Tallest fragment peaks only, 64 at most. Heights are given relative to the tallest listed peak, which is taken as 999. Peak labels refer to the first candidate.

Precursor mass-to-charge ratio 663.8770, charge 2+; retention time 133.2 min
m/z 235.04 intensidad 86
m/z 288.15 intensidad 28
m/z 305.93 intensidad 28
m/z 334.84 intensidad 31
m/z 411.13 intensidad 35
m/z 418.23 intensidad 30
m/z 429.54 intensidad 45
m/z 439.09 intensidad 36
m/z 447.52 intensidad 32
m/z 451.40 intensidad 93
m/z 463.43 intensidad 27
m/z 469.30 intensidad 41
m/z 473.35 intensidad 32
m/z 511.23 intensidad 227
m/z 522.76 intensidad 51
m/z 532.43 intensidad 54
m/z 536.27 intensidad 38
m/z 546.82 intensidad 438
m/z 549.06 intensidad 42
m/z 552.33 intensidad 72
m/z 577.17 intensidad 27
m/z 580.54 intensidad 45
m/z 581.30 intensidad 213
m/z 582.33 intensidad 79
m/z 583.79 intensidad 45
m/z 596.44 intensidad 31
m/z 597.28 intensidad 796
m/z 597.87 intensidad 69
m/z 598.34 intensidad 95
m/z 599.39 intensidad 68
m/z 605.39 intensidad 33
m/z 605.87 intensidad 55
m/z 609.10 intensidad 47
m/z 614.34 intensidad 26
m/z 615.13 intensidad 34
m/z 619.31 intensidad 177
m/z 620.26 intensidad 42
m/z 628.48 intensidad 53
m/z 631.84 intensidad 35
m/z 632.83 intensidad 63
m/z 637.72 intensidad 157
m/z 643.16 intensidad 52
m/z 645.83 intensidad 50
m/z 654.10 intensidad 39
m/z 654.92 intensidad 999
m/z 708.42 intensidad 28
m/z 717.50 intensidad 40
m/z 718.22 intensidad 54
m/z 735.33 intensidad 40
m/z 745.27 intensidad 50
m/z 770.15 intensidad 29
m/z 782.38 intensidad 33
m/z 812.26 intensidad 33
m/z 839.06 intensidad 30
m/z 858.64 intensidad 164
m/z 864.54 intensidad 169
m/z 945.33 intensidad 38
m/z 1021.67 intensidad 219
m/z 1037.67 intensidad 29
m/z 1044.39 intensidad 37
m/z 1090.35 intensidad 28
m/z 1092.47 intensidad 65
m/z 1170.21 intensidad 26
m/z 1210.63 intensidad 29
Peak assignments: y2 at 235.04, y4 at 469.30, b1 at 418.23, b5 at 858.64, b6 at 1021.67, y3-18 at 288.15, y4-18 at 451.40, b3-18 at 614.34, parent-18(2+) at 654.92
Peptide candidates:
1) (tmtpro)-IVDILYATD (prob. 99%)
Molecular formula: C55[13C]7H100N10[15N]2O19 | Theoretical neutral mass: 1325.7403 Da | Backbone bonds with an ion: 4 of 8 | Protein: Microtubule-associated protein RP/EB family member 1 (Mapre1, Q61166) | Position in protein: 242-250 | Species: Mus musculus | Precursor neutral mass: 1325.739 Da | Peptide ends: one end was not made by the enzyme | Order not shown by the fragments: V2-L5, T8-D9

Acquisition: The specimen is from Mus musculus. Sample conditions: material: retina; mixed conditions: nine mouse strains at 4, 12 and 18 months, both sexes, plus pooled carrier channel. The proteins had been digested by trypsin. Fragment spectra were generated by CID and measured on Orbitrap Eclipse. Expect fragment mass errors of up to 0.5 m/z.